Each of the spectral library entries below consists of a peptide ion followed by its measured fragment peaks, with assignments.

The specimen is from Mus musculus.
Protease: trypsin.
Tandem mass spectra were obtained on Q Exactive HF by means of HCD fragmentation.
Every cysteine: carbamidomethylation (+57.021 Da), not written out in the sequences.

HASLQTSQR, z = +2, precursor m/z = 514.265
129.102 | 132; 130.086 | 21; 131.118 | 12; 136.087 | 135; 138.066 | 74;
147.112 | 29; 158.092 | 40 (y1-NH3); 164.081 | 83; 166.060 | 38; 171.113 | 10;
175.118 | 231 (y1); 181.108 | 590 (a2); 192.076 | 37; 209.079 | 13; 209.102 | 1000 (b2);
216.097 | 22 (SQ internal); 226.154 | 10; 242.148 | 36 (LQ internal); 244.165 | 97; 248.113 | 97;
260.114 | 22; 268.138 | 20 (a3); 278.124 | 40 (b3-H2O); 286.148 | 43 (y2-NH3); 296.133 | 78 (b3);
303.176 | 19 (y2); 315.202 | 29; 328.196 | 19; 329.180 | 20 (SLQ internal); 356.156 | 12;
373.183 | 35 (y3-NH3); 390.205 | 54 (y3); 409.224 | 34; 466.239 | 43; 471.166 | 28;
474.230 | 31 (y4-NH3); 491.255 | 107 (y4); 496.749 | 11; 505.260 | 73 (p-H2O(2+)); 537.278 | 30 (b5);
601.305 | 19 (y5-H2O); 602.290 | 43 (y5-NH3); 619.313 | 126 (y5); 732.396 | 141 (y6); 754.343 | 21;
775.411 | 18; 801.418 | 98 (y7-H2O); 802.405 | 41 (y7-NH3); 819.427 | 917 (y7); 872.460 | 55 (y8-H2O);
873.445 | 29 (y8-NH3); 890.464 | 711 (y8); 900.451 | 25
Conf.: 99%

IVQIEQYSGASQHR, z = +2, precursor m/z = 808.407
129.102 | 616; 147.112 | 185; 147.657 | 148; 175.118 | 259 (y1); 185.164 | 206 (a2);
213.160 | 164 (b2); 214.153 | 200; 223.519 | 210; 261.153 | 274; 262.084 | 163;
287.143 | 223; 304.965 | 175; 341.219 | 1000 (b3); 368.702 | 137; 421.183 | 322;
522.226 | 255; 635.306 | 157; 655.322 | 151 (y6); 742.351 | 318 (y7); 761.848 | 156;
905.420 | 660 (y8); 1033.464 | 281 (y9); 1162.522 | 816 (y10); 1272.778 | 178; 1275.610 | 567 (y11);
1403.616 | 167
Conf.: 99%

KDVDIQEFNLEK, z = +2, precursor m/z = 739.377
120.081 | 273 (F immonium); 129.102 | 983 (y1-H2O); 129.113 | 41; 130.086 | 272 (y1-NH3); 136.075 | 749;
147.112 | 396 (y1); 171.112 | 99; 173.091 | 41; 175.118 | 1000; 183.148 | 44;
185.079 | 124; 185.100 | 99; 187.107 | 48; 195.076 | 41; 198.122 | 47;
199.107 | 168; 201.123 | 111; 203.120 | 221; 205.098 | 44; 212.102 | 236;
213.086 | 122; 215.138 | 87; 226.118 | 458 (b2-H2O); 227.102 | 291 (b2-NH3); 229.117 | 52;
230.113 | 789; 234.144 | 134; 240.133 | 99; 244.128 | 214 (b2); 258.107 | 108;
258.143 | 190 (y2-H2O); 261.155 | 43; 267.107 | 106; 272.171 | 245; 276.154 | 174 (y2);
278.152 | 44; 283.139 | 52; 284.196 | 49; 304.160 | 98; 304.956 | 43;
304.990 | 41; 325.186 | 51 (b3-H2O); 326.172 | 102 (b3-NH3); 328.112 | 98; 330.128 | 96 (DVD internal);
343.196 | 152 (b3); 355.160 | 237; 357.177 | 107 (DIQ internal); 359.156 | 52; 372.187 | 52;
389.240 | 50 (y3); 420.186 | 40; 437.212 | 101; 441.198 | 114 (b4-NH3); 456.208 | 188;
458.225 | 181 (b4); 469.240 | 181; 487.252 | 48; 495.218 | 42; 503.281 | 57 (y4);
504.233 | 43; 512.244 | 922; 529.270 | 388; 549.219 | 42; 566.255 | 125;
571.304 | 128 (b5); 572.770 | 46; 583.283 | 42; 591.272 | 114; 626.290 | 238;
631.781 | 59; 632.296 | 39; 643.307 | 46; 650.345 | 118 (y5); 680.337 | 104;
698.353 | 48; 704.349 | 112; 706.315 | 45; 721.325 | 42; 722.349 | 145;
723.338 | 696; 761.363 | 41; 779.387 | 138 (y6); 828.407 | 98 (b7); 889.446 | 50 (y7-H2O);
890.429 | 100 (y7-NH3); 907.444 | 173 (y7); 975.478 | 45 (b8); 1017.516 | 46; 1020.517 | 113 (y8);
1066.416 | 52; 1072.510 | 50; 1089.509 | 120 (b9); 1132.520 | 52; 1135.556 | 156 (y9);
1144.583 | 184; 1145.572 | 57; 1234.624 | 124 (y10); 1247.545 | 93; 1349.660 | 176 (y11)
Conf.: 99%

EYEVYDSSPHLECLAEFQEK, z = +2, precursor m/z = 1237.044
121.824 | 122; 129.102 | 190 (y1-H2O); 136.076 | 260 (Y immonium); 147.113 | 200 (y1); 175.118 | 195;
201.121 | 152; 223.399 | 523; 247.107 | 279; 258.145 | 230 (y2-H2O); 265.117 | 544 (a2);
272.389 | 130; 275.100 | 240 (b2-H2O); 276.156 | 152 (y2); 293.111 | 613 (b2); 325.630 | 154;
329.218 | 128; 349.746 | 135; 399.490 | 176; 404.143 | 616 (b3-H2O); 404.213 | 176 (y3);
422.155 | 1000 (b3); 521.224 | 250 (b4); 551.280 | 269 (y4); 680.324 | 195 (y5); 751.355 | 175 (y6);
779.376 | 153; 837.879 | 165 (y14(2+)); 946.246 | 142; 1354.625 | 153; 1422.709 | 709;
1476.642 | 596; 1500.697 | 830 (y12); 1952.903 | 282 (y16); 2473.702 | 151
Conf.: 99%